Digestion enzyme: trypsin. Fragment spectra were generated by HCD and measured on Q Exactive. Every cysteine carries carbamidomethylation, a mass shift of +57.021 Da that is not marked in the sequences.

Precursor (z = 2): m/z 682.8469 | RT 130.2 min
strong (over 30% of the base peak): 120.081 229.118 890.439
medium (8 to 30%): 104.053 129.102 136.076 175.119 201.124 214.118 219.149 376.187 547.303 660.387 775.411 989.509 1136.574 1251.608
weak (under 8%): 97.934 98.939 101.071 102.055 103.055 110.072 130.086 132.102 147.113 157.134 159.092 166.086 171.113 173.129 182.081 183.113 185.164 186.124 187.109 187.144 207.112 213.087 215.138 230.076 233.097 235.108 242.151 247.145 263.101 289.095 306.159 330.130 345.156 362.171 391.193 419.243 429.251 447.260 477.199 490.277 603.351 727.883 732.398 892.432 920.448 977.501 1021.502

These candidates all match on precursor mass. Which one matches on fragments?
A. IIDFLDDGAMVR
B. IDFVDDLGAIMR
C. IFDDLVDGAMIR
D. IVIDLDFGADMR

(B)

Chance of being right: 0.99
Peak labels: 175.12 -> y_1; 306.16 -> y_2; 419.24 -> y_3; 490.28 -> y_4; 547.30 -> y_5; 660.39 -> y_6; 775.41 -> y_7; 890.44 -> y_8; 989.51 -> y_9; 1136.57 -> y_10; 1251.61 -> y_11; 229.12 -> b_2; 376.19 -> b_3; 201.12 -> a_2; 171.11 -> LG internal; 219.15 -> FV-CO internal; 235.11 -> DF-CO internal; 242.15 -> LGA internal; 247.15 -> FV internal; 263.10 -> DF internal; 330.13 -> VDD internal; 362.17 -> DFV internal; 477.20 -> DFVD internal; 104.05 -> M immonium; 120.08 -> F immonium